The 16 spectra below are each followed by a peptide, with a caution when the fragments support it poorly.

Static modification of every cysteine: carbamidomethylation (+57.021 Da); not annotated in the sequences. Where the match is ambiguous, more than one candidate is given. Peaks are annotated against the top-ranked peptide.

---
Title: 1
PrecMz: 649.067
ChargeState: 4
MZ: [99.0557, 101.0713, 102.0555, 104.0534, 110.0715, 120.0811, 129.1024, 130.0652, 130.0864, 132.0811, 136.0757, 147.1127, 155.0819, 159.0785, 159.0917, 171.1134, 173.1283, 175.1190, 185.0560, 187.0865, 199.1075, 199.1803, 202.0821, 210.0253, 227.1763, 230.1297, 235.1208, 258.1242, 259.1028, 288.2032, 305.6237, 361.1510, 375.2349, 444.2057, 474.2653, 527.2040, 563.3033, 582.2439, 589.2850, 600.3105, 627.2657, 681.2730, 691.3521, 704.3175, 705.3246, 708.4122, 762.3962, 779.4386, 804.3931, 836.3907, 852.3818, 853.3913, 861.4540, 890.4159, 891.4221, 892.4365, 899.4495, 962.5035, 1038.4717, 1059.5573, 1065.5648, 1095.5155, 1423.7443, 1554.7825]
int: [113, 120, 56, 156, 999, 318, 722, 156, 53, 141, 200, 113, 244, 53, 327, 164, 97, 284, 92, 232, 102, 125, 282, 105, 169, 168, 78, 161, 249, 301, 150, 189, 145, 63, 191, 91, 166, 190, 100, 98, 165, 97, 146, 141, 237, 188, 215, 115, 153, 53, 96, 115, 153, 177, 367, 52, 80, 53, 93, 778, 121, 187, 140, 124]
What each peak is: y1 (175.1190); y3 (375.2349); y5 (563.3033); y6 (691.3521); y7 (762.3962); y8 (861.4540); y9 (962.5035); y10 (1059.5573); y14 (1423.7443); immonium Q (101.0713); immonium M (104.0534); immonium H (110.0715); immonium W (159.0917)
Putative peptide: RCGTHAPGWM[Oxidation]VGAHPTVAQGMVTR, 45%; else RCGTHAP[Oxidation]GWMVGAHPTVAQGMVTR, 40%

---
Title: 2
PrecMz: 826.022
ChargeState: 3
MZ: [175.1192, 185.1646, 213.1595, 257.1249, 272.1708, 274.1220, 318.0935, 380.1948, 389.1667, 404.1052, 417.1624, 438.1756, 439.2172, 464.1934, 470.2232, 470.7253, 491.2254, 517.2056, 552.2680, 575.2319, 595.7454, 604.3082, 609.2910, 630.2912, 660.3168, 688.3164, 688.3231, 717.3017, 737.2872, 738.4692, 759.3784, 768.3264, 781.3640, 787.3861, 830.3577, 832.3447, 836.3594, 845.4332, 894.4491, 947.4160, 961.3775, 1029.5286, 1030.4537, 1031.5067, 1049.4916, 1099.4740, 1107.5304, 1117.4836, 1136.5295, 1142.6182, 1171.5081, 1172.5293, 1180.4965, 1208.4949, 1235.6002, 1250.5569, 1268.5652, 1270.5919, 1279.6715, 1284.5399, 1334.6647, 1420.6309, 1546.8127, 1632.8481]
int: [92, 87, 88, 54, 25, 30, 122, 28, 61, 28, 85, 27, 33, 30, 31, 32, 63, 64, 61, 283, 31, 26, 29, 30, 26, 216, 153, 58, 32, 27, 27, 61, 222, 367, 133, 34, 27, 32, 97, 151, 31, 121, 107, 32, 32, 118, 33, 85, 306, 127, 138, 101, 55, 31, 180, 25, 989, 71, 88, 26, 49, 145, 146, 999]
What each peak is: y3 (439.2172); y5 (717.3017); y6 (832.3447); y7 (961.3775); y9 (1171.5081); y10 (1268.5652); b4 (438.1756); b5 (575.2319); b6 (688.3164); b7 (787.3861); b8 (947.4160); b10 (1208.4949); y10-H2O (1250.5569); b9-H2O (1030.4537); b10-H2O^2 (595.7454); a6 (660.3168); a10 (1180.4965); int. PPLED (552.2680)
Putative peptide: HGDQHLVCTCPPLEDYDYEK, 99%
Mods: only the fixed ones; Bonds covered: 11 of 19

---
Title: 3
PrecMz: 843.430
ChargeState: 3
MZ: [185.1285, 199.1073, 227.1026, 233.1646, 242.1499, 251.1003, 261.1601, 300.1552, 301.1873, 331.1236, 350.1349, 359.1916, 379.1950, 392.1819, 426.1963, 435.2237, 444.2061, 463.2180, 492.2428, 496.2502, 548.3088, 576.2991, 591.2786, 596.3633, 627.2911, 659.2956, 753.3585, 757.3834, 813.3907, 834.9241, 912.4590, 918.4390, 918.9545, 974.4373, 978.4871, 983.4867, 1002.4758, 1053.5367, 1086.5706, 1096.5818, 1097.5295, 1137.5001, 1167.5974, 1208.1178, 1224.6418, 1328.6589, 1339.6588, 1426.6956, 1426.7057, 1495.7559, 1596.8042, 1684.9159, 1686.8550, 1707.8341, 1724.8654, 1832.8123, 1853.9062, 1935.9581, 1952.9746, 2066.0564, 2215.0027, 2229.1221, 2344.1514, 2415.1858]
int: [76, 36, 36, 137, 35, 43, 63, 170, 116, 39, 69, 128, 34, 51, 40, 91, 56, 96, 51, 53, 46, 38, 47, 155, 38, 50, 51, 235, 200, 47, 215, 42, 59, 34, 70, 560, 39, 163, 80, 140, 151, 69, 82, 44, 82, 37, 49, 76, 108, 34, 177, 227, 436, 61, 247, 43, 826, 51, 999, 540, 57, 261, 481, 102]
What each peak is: y5 (596.3633); y13 (1495.7559); y14 (1596.8042); y15 (1724.8654); y16 (1853.9062); y17 (1952.9746); y18 (2066.0564); y19 (2229.1221); y20 (2344.1514); y21 (2415.1858); b2 (185.1285); b3 (300.1552); b4 (463.2180); b5 (576.2991); y15-NH3 (1707.8341); y17-NH3 (1935.9581); b12-NH3 (1328.6589); a4 (435.2237); a5 (548.3088); int. LQ (242.1499); int. SQD (331.1236); int. ADY (350.1349); int. DYL (392.1819)
Putative peptide: LADYLVEQTQALQESQDAPRPR, 90%
Mods: none; Bonds covered: 10 of 21

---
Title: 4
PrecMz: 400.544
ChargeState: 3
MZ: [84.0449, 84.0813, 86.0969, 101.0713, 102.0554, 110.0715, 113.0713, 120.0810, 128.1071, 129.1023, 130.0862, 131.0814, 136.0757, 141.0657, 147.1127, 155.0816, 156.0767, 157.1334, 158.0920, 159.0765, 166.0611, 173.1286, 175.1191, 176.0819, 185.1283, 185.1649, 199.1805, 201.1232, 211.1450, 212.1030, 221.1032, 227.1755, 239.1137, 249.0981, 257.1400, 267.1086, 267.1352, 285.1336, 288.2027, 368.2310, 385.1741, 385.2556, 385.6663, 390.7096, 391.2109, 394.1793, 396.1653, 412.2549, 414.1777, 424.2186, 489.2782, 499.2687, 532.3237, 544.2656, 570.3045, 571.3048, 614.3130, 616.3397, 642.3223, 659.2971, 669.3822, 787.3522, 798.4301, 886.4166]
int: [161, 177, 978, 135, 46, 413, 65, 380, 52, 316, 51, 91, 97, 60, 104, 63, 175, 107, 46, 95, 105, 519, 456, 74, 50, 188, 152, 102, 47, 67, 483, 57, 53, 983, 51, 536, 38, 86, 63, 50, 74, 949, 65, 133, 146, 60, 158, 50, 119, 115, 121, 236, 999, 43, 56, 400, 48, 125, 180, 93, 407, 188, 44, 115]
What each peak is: y1 (175.1191); y4 (544.2656); y5 (659.2971); y6 (787.3522); y6^2 (394.1793); y7 (886.4166); b2 (201.1232); y1-NH3 (158.0920); y6-H2O^2 (385.1741); y6-NH3^2 (385.6663); a2 (173.1286); immonium Q-NH3 (84.0449); immonium L/I (86.0969); immonium Q (101.0713); immonium H (110.0715)
Putative peptide: TVIVQDMHTR, 99%
Mods: none; Bonds covered: 6 of 9

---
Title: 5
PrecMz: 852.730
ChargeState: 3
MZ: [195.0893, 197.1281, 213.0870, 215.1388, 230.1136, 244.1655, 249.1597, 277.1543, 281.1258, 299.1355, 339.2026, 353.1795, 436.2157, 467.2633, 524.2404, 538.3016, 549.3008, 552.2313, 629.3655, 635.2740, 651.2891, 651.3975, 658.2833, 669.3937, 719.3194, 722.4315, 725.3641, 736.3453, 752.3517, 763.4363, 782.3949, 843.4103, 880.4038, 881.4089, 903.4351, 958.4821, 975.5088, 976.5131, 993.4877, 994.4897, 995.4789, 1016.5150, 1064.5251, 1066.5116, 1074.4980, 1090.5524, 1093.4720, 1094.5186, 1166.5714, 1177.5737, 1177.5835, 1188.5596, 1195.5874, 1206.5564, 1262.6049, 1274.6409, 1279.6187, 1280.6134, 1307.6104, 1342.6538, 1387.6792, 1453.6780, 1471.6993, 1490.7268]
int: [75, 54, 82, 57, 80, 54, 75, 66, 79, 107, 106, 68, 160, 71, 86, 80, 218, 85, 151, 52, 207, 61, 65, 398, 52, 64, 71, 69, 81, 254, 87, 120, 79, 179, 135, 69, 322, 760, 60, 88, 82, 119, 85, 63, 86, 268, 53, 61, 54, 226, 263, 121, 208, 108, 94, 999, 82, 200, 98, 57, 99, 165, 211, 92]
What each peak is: y6 (629.3655); y8 (903.4351); y9 (1016.5150); y13 (1490.7268); b6 (635.2740)
Putative peptide: FTNSGQTCVAPDYVLCNPGIQSK, 60%

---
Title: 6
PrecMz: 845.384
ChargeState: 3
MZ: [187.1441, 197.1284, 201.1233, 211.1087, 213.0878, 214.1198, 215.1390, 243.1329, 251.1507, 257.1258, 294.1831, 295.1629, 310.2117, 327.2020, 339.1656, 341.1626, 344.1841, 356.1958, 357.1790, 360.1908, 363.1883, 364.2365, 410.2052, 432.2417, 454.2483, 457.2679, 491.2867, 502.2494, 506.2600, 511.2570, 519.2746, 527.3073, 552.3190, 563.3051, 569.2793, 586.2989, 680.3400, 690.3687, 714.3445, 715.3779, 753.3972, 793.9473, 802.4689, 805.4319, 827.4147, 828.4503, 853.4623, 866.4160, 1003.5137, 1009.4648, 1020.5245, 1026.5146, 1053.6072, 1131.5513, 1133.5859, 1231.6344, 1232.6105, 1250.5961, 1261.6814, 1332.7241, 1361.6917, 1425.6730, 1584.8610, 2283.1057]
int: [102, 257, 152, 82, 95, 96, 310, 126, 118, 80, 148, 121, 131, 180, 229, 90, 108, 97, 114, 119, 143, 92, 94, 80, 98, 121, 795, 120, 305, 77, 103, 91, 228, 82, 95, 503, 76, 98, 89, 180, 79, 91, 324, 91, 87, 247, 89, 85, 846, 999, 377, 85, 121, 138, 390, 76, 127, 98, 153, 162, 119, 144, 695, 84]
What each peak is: y2 (294.1831); y4 (506.2600); y8 (1009.4648); b8 (866.4160)
Putative peptide: KPASGFYDTSDENLPDYQPDFK, 60%

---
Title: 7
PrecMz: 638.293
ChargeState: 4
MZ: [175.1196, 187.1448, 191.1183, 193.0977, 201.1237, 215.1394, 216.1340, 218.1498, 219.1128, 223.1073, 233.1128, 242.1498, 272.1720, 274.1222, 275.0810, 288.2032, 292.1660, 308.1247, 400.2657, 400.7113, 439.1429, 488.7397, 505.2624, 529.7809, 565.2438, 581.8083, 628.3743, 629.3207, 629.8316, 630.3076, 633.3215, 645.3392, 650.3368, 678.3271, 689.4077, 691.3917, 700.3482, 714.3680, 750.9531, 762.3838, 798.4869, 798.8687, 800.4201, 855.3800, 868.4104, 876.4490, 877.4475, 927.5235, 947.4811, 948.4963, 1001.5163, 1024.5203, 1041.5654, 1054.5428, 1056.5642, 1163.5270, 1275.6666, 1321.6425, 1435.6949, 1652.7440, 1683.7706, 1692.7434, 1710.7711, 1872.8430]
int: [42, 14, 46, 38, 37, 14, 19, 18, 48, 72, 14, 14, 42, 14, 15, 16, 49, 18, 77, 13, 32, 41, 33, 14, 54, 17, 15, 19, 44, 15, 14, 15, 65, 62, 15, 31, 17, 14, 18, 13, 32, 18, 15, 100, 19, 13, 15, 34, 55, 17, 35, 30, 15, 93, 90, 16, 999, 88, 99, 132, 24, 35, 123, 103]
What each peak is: y4 (505.2624); y11 (1321.6425); y12 (1435.6949); y14 (1652.7440); y15^2 (855.3800); y16 (1872.8430); b4 (565.2438); b5 (678.3271); y15-NH3 (1692.7434); b4-H2O^2 (274.1222); a5 (650.3368); int. GGC (275.0810)
Putative peptide: CKEFIYGGCNGNLNRFDTQEK, 90%
Mods: only the fixed ones; Bonds covered: 7 of 20

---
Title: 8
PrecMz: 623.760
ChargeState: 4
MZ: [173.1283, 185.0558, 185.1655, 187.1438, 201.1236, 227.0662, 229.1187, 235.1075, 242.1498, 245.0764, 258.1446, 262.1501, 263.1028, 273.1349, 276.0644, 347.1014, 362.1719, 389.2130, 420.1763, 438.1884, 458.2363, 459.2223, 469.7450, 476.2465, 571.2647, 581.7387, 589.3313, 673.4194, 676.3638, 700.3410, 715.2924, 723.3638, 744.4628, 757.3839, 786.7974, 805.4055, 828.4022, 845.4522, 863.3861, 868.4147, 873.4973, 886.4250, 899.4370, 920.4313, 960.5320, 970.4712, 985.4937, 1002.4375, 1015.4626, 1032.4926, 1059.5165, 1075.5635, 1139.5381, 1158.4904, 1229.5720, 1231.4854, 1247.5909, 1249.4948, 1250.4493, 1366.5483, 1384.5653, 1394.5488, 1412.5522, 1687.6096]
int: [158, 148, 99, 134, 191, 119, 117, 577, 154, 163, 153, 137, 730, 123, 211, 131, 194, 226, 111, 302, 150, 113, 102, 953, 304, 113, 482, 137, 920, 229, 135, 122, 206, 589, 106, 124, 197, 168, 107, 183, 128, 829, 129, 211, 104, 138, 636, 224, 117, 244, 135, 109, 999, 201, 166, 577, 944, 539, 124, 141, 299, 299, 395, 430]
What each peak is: y3 (389.2130); y4 (476.2465); y5 (589.3313); y6 (676.3638); y7 (805.4055); y8 (920.4313); b3 (438.1884); b8 (1002.4375); b9^2 (581.7387); b10 (1249.4948); b11 (1412.5522); b12^2 (786.7974); b13 (1687.6096); y2-NH3 (258.1446); y4-H2O (458.2363); y4-NH3 (459.2223); b3-H2O (420.1763); b10-H2O (1231.4854); b11-H2O (1394.5488); a2 (273.1349); a11 (1384.5653)
Putative peptide: NWHPGHLCCSYCDESLSNQK, 99%
Mods: only the fixed ones; Bonds covered: 11 of 19

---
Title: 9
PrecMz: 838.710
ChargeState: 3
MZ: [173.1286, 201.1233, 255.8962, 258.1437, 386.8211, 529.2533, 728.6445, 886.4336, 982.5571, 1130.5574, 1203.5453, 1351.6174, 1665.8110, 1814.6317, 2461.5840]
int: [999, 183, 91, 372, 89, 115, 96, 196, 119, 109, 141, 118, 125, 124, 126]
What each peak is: y7 (886.4336); y9 (1203.5453); b2 (201.1233); b3 (258.1437); a2 (173.1286)
Putative peptide: SIGLTFEDDGEFWMSFDDFKK, 60%

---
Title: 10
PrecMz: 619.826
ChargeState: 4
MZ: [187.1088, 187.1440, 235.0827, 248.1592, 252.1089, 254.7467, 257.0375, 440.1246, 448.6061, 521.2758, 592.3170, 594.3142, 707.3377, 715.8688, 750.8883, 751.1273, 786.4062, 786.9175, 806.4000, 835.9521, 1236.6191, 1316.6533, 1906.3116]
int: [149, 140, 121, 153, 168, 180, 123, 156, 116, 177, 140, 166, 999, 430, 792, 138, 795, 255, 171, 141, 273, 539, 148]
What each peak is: y2 (248.1592); y5 (521.2758); y6 (592.3170); y7 (707.3377); y8 (806.4000); b2 (252.1089); b10^2 (594.3142); b11 (1316.6533); b13^2 (750.8883); b14^2 (786.4062); b15^2 (835.9521); b2-NH3 (235.0827)
Putative peptide: HNPLWIFAAHELAAVVDAAMATK, 90%
Mods: none; Bonds covered: 10 of 22

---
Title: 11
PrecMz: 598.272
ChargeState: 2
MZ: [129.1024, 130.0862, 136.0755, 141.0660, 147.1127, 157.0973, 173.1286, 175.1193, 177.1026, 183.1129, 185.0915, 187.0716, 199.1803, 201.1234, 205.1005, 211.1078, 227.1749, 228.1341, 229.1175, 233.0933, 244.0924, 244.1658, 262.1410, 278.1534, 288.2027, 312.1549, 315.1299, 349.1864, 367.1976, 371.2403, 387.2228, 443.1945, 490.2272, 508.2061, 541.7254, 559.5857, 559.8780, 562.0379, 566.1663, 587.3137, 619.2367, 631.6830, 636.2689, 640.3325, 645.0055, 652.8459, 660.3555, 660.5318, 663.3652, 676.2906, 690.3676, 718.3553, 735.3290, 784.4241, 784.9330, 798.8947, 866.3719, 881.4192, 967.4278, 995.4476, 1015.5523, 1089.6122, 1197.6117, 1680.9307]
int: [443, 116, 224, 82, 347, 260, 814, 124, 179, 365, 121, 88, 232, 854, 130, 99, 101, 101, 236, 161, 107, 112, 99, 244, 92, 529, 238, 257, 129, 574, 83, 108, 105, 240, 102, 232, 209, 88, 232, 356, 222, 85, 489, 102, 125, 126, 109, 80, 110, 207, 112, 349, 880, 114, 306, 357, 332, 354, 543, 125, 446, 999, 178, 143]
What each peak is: y1 (147.1127); y2 (278.1534); y4 (508.2061); y5 (636.2689); y6 (735.3290); y7 (866.3719); y8 (967.4278); b2 (229.1175); y1-H2O (129.1024); y1-NH3 (130.0862); y5-NH3 (619.2367); b2-H2O (211.1078); b3-H2O (312.1549); b4-H2O (443.1945); a2 (201.1234)
Putative peptide: EVTMVQDDMK, 99%
Mods: none; Bonds covered: 7 of 9

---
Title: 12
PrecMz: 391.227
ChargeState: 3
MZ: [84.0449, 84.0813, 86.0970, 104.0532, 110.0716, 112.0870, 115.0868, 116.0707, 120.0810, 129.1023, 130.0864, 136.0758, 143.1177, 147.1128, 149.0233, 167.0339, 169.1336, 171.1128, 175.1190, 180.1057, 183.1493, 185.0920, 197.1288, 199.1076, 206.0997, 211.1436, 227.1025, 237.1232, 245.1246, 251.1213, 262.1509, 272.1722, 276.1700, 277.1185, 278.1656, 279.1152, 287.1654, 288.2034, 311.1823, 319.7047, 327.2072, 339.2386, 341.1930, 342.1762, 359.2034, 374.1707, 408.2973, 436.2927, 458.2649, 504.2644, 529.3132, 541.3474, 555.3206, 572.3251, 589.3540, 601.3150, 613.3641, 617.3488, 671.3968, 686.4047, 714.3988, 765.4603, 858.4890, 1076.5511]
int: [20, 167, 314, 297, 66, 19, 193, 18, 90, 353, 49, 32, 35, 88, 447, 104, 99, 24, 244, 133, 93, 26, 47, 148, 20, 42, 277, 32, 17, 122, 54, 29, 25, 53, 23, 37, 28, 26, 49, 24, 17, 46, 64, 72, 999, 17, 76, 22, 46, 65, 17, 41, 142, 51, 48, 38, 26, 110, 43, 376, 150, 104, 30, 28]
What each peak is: y1 (175.1190); y2 (262.1509); y3 (359.2034); y3^2 (180.1057); y4 (458.2649); y5 (555.3206); y5^2 (278.1656); y7 (765.4603); b2 (279.1152); b4 (504.2644); b5 (617.3488); b6 (714.3988); y2-NH3 (245.1246); y3-H2O (341.1930); y3-NH3 (342.1762); a2 (251.1213); a5 (589.3540); a6 (686.4047); int. PV-CO (169.1336); int. PL-CO (183.1493); int. PS (185.0920); int. PV (197.1288); int. PL (211.1436); int. FK (276.1700); int. KPL (339.2386); int. KPLP (436.2927); immonium K-NH3 (84.0813); immonium L/I (86.0970); immonium M (104.0532); immonium R-NH3 (112.0870); immonium F (120.0810)
Putative peptide: MFKPLPVPSR, 99%
Mods: none; Bonds covered: 8 of 9

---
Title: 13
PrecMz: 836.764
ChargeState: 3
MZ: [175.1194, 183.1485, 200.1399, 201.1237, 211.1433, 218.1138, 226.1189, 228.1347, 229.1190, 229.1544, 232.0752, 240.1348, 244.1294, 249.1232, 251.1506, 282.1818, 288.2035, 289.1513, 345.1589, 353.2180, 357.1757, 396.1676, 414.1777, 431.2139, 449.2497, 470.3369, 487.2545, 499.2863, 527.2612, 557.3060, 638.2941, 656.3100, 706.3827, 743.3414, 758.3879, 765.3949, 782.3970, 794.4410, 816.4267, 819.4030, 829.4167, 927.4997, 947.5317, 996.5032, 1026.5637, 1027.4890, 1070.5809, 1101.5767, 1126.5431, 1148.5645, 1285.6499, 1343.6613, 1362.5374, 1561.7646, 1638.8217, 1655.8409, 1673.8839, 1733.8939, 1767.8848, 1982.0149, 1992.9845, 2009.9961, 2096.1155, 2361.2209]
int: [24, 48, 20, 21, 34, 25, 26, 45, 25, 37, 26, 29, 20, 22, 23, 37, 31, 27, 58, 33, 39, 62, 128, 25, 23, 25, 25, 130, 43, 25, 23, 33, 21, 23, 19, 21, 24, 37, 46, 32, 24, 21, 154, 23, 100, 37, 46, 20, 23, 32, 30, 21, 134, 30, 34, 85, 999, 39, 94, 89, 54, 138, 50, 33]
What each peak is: y2 (218.1138); y3 (289.1513); y5 (499.2863); y9 (947.5317); y17 (1982.0149); b3 (414.1777); b4 (527.2612); b5 (656.3100); b12 (1561.7646); b16 (2009.9961); y20-H2O (2361.2209); b3-H2O (396.1676); b5-H2O (638.2941); b16-NH3 (1992.9845); b16-H2O^2 (996.5032); a2 (249.1232); int. PIA (282.1818); int. PIAA (353.2180); int. PTLH (449.2497)
Putative peptide: EFHLEYDKLEEKPTLHPIAAQ, 90%
Mods: none; Bonds covered: 7 of 20

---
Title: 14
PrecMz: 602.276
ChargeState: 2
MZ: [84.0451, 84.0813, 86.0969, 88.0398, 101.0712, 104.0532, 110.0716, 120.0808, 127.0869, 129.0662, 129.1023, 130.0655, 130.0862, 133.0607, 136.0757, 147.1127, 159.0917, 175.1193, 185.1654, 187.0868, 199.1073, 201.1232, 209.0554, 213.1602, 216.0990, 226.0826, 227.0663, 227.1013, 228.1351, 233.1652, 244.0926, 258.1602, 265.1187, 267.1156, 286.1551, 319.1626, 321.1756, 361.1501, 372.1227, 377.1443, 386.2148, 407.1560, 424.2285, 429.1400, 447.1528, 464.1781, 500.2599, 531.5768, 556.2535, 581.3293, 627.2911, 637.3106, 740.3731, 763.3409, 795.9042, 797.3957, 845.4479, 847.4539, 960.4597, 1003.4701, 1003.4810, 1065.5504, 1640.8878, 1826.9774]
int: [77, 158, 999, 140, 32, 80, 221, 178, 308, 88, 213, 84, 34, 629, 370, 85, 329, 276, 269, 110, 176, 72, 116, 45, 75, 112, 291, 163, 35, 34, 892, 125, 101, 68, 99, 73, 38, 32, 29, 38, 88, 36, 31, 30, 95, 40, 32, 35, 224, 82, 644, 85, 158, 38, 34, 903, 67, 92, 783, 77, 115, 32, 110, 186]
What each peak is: y1 (175.1193); y4 (556.2535); y5 (627.2911); y6 (740.3731); y7 (797.3957); y8 (960.4597); b2 (244.0926); b3 (407.1560); b4 (464.1781); b2-H2O (226.0826); b2-NH3 (227.0663); b4-NH3 (447.1528); a1 (88.0398); a2 (216.0990); immonium Q-NH3 (84.0451); immonium L/I (86.0969); immonium Q (101.0712); immonium M (104.0532); immonium Y (136.0757)
Putative peptide: DQYGIASYMR, 99%
Mods: none; Bonds covered: 6 of 9

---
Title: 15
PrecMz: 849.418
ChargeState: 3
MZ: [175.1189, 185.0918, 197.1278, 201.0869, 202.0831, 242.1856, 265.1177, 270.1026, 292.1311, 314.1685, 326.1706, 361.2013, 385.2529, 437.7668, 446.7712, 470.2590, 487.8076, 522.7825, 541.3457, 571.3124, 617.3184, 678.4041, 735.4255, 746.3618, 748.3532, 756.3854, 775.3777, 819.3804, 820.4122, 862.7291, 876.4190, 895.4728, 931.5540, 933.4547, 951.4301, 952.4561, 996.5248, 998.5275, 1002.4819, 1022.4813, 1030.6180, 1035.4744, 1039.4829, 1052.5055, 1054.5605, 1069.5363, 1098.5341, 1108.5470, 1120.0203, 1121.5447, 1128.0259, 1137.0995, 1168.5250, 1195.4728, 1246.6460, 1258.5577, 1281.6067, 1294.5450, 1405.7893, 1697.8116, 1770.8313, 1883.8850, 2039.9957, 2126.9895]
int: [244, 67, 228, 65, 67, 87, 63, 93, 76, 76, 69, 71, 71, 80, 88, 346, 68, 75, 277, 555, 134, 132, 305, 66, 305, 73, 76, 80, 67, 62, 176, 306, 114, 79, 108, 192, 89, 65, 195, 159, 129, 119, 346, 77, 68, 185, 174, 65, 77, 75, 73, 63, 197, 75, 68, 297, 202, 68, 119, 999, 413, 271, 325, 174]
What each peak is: y1 (175.1189); y2 (361.2013); y4 (617.3184); y5 (748.3532); y6 (876.4190); y7 (1039.4829); y8 (1168.5250); y9 (1281.6067); b10 (1069.5363); b10-NH3 (1052.5055); b18-H2O (2039.9957)
Putative peptide: QFGPPGKDEIPVLEYQMQQWR, 90%
Mods: none; Bonds covered: 9 of 20

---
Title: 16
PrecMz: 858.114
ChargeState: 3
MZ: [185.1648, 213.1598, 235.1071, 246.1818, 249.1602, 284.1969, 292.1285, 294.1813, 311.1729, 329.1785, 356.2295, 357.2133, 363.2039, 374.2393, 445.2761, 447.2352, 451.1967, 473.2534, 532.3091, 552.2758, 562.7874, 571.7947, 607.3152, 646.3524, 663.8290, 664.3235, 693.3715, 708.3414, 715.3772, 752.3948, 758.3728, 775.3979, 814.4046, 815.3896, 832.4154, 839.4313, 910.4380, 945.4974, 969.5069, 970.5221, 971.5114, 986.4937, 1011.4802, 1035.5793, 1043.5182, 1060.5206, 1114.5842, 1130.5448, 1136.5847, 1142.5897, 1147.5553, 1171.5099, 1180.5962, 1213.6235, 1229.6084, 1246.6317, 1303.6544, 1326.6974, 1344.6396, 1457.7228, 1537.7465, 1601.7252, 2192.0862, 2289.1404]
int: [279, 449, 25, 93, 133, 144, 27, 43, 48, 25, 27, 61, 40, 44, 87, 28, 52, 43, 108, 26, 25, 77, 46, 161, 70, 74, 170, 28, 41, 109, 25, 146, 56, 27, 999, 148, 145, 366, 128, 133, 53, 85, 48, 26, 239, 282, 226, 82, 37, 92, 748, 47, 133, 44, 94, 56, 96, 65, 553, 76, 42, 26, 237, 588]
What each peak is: y2 (246.1818); y3 (374.2393); y4 (445.2761); y5 (532.3091); y6 (646.3524); y7 (775.3979); y8 (832.4154); y9 (945.4974); y9^2 (473.2534); y10 (1060.5206); y11 (1147.5553); y12 (1246.6317); y13 (1303.6544); y15 (1537.7465); y22 (2192.0862); y23 (2289.1404); y24^2 (1180.5962); b2 (213.1598); b3 (284.1969); b11 (1035.5793); b14 (1326.6974); b25^2 (1213.6235); y3-H2O (356.2295); y3-NH3 (357.2133); y7-NH3 (758.3728); y8-NH3 (815.3896); y11-NH3 (1130.5448); y12-NH3 (1229.6084); a2 (185.1648); int. SF (235.1071); int. SFG (292.1285); int. PPGGKD (552.2758)
Putative peptide: VLAPPGGKDSISFGVSDLGENSAQVK, 99%
Mods: none; Bonds covered: 17 of 25

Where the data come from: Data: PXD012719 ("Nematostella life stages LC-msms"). Species sampled: Nematostella vectensis. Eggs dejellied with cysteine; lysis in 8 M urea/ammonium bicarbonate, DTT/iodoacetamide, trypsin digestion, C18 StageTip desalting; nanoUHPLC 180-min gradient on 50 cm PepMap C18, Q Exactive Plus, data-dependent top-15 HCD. Digest: trypsin. Peaks come from MaxQuant's processed lists, in which most multiply charged fragments are given as 1+.